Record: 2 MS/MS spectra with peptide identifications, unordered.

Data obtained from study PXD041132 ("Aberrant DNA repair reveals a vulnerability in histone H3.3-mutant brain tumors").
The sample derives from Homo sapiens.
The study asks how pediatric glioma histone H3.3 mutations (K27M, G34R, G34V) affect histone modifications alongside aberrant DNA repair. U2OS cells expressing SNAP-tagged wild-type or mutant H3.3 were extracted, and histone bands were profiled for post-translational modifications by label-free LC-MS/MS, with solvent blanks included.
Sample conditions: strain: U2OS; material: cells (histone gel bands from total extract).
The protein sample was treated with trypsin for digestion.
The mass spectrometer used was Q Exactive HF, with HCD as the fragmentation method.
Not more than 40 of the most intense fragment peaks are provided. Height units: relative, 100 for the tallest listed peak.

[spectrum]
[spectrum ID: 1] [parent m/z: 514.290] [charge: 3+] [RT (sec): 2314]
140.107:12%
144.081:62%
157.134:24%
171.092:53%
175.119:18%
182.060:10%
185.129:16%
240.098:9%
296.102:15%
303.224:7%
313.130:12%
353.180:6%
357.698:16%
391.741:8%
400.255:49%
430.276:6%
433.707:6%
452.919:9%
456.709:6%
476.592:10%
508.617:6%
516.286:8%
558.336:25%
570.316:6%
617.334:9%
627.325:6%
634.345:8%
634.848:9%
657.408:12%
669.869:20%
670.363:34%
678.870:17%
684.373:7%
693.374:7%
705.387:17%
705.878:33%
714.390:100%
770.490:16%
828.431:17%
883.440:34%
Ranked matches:
1. LAAELEDRRQLAR [0.90]
Mods: none
Monoisotopic mass: 1539.8481 Da
Matched intensity: 52%
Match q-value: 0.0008
Annotation: 157.134: a(2), 175.119: y(1), 185.129: b(2), 391.741: y(6)-NH3²⁺, 400.255: y(6)²⁺, 452.919: y(11)³⁺, 476.592: y(12)³⁺, 508.617: prec-NH3³⁺, 570.316: y(9)-NH3²⁺, 634.345: y(10)-H2O²⁺, 634.848: y(10)-H2O²⁺ 13C, 669.869: y(11)-H2O²⁺, 670.363: y(11)-NH3²⁺, 678.870: y(11)²⁺, 705.387: y(12)-H2O²⁺, 705.878: y(12)-NH3²⁺, 714.390: y(12)²⁺

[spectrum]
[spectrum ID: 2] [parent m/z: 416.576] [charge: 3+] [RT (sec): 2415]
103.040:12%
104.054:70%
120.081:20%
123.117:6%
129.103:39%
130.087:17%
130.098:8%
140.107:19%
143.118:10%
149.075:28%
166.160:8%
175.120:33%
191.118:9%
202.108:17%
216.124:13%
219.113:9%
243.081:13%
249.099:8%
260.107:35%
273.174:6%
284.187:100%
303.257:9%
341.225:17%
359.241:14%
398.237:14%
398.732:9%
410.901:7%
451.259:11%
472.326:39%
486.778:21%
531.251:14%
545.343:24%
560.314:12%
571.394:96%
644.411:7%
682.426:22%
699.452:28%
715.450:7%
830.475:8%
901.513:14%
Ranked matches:
1. KFAADAVKLER [0.99]
Mods: none
Monoisotopic mass: 1246.7034 Da
Matched intensity: 20%
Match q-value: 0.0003
Annotation: 120.081: Imm-F, 175.120: y(1), 273.174: y(4)²⁺, 410.901: prec-NH3³⁺, 451.259: y(8)²⁺, 486.778: y(9)²⁺, 545.343: y(4), 560.314: y(10)²⁺, 644.411: y(5), 715.450: y(6), 830.475: y(7), 901.513: y(8)